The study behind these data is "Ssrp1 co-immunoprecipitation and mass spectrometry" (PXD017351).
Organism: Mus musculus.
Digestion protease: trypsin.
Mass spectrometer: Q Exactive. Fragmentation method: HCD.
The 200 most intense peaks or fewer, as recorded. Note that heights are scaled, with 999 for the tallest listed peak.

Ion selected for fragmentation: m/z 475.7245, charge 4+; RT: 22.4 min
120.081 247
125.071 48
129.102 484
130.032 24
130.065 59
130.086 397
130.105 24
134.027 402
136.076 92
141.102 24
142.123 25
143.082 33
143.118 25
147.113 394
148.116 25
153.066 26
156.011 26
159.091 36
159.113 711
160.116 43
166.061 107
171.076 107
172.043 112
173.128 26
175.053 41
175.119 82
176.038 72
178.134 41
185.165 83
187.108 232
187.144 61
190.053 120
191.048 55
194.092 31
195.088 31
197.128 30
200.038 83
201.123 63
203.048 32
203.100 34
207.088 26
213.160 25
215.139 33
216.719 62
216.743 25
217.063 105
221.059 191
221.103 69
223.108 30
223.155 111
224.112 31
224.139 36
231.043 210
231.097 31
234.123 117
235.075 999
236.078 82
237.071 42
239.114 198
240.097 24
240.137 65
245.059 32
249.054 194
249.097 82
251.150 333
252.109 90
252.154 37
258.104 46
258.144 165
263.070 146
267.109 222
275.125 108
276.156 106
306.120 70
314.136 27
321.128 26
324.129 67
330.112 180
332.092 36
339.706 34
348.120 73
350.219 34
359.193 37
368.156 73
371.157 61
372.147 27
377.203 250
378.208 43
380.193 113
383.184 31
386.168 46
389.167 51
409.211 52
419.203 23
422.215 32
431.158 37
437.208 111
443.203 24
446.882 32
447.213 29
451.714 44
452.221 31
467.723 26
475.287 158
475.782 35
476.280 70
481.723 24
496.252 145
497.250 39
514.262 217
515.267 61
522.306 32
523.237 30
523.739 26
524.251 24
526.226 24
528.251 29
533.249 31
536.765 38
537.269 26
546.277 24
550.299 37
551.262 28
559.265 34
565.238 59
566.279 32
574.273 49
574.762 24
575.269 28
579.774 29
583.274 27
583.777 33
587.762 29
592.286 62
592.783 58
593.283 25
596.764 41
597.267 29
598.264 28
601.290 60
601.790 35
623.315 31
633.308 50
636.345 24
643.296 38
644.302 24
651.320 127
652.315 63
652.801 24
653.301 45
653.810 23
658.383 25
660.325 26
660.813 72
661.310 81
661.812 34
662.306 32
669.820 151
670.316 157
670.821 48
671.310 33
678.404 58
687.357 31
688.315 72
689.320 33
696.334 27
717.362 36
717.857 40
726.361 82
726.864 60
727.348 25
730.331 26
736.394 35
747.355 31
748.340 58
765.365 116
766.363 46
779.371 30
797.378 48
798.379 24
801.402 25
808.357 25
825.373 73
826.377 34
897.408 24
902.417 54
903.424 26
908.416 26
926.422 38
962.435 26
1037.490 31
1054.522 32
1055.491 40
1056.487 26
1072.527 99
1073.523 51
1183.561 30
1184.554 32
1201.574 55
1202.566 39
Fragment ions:
147.11: y1 +K
276.16: y2 +E
377.20: y3 +T
514.26: y4 +H
651.32: y5 +H
765.37: y6 +N
383.18: y6^2
902.42: y7 +H
451.71: y7^2
1072.53: y9 +GL
536.77: y9^2
1201.57: y10 +E
601.29: y10^2
669.82: y11^2 +H
446.88: y11^3
726.36: y12^2 +L
263.07: b2 +TC[+58.0055]
129.10: y1-H2O
130.09: y1-NH3
258.14: y2-H2O
359.19: y3-H2O
496.25: y4-H2O
633.31: y5-H2O
747.36: y6-H2O
748.34: y6-NH3
443.20: y7-NH3^2
1054.52: y9-H2O
1055.49: y9-NH3
528.25: y9-NH3^2
1183.56: y10-H2O
1184.55: y10-NH3
592.29: y10-H2O^2
660.81: y11-H2O^2
661.31: y11-NH3^2
717.36: y12-H2O^2
245.06: b2-H2O
332.09: b3-H2O
431.16: b4-H2O
235.08: a2
306.12: internal HEG-H2O
324.13: internal HEG
330.11: internal C[+58.0055]SV-H2O
348.12: internal C[+58.0055]SV
350.22: internal VLH
368.16: internal HTE
380.19: internal LHE
389.17: internal HNH
422.22: internal GLHN
526.23: internal HNHH
148.12: y1 iso1
236.08: a2 iso1
378.21: y3 iso1
447.21: y11^3 iso1
452.22: y7^2 iso1
497.25: y4-H2O iso1
515.27: y4 iso1
537.27: y9^2 iso1
592.78: y10-H2O^2 iso1
593.28: y10-H2O^2 iso2
601.79: y10^2 iso1
661.81: y11-NH3^2 iso1
670.32: y11^2 iso1
670.82: y11^2 iso2
717.86: y12-H2O^2 iso1
726.86: y12^2 iso1
766.36: y6 iso1
903.42: y7 iso1
1056.49: y9-NH3 iso1
1073.52: y9 iso1
Putative IDs:
  TC[+58.0055]SVLHEGLHNHHTEK (fairly confident)
Neutral mass: 1898.869 Da